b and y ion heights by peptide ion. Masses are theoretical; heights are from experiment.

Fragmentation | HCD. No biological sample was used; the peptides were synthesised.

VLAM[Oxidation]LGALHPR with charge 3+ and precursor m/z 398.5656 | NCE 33
• [175.119, 27.0] = y1
• [205.119, 4.0] = y3²⁺
• [213.160, 19.0] = b2
• [261.661, 4.0] = y4²⁺
• [272.172, 60.0] = y2
• [284.197, 3.0] = b3
• [297.180, 1.0] = y5²⁺
• [325.690, 14.0] = y6²⁺
• [382.232, 10.0] = y7²⁺
• [409.231, 32.0] = y3
• [431.232, 1.0] = b4
• [455.750, 9.0] = y8²⁺
• [491.269, 6.0] = y9²⁺
• [522.315, 23.0] = y4
• [593.352, 20.0] = y5
• [650.373, 100.0] = y6
• [763.457, 74.0] = y7
• [910.493, 3.0] = y8

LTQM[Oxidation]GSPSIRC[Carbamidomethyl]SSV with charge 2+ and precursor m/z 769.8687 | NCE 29
• [205.118, 17.0] = y2
• [215.139, 11.0] = b2
• [343.198, 12.0] = b3
• [490.233, 13.0] = b4
• [624.297, 18.0] = b11²⁺
• [634.286, 22.0] = b6
• [662.803, 30.0] = y12²⁺
• [667.813, 24.0] = b12²⁺
• [905.451, 100.0] = y8
• [992.483, 18.0] = y9
• [1049.504, 60.0] = y10
• [1196.540, 40.0] = y11
• [1247.587, 11.0] = b11
• [1334.619, 15.0] = b12

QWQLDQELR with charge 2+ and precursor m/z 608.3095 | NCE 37
• [175.119, 51.0] = y1
• [288.203, 36.0] = y2
• [315.145, 18.0] = b2
• [417.246, 14.0] = y3
• [443.204, 4.0] = b3
• [545.304, 90.0] = y4
• [660.331, 87.0] = y5
• [773.415, 100.0] = y6
• [901.474, 74.0] = y7
• [1087.553, 9.0] = y8

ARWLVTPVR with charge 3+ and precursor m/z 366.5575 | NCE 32
• [175.119, 63.0] = y1
• [186.124, 25.0] = y3²⁺
• [207.616, 2.0] = b3²⁺
• [228.146, 25.0] = b2
• [236.648, 4.0] = y4²⁺
• [274.187, 19.0] = y2
• [364.216, 3.0] = b6²⁺
• [371.240, 100.0] = y3
• [414.225, 25.0] = b3
• [472.288, 40.0] = y4
• [527.309, 67.0] = b4
• [571.356, 6.0] = y5
• [626.377, 25.0] = b5